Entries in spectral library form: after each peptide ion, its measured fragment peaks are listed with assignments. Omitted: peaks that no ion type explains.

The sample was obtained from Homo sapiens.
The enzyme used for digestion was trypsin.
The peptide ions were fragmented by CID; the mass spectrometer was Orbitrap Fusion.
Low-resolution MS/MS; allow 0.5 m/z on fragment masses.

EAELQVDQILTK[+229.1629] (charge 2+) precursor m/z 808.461
358.15	18	y1-H2O
376.22	74	y1
477.26	63	y2
553.20	15	b5-H2O
590.36	100	y3
652.21	23	b6-H2O
670.26	30	b6
703.39	33	y4
799.52	50	precursor-H2O²⁺
913.39	20	b8
946.50	88	y6
947.49	16	y6 M+1
1008.44	37	b9-H2O
1026.44	53	b9
1045.52	34	y7
1139.53	45	b10
1173.64	25	y8
1222.50	19	b11-H2O
1240.61	51	b11
Est. probability: 99%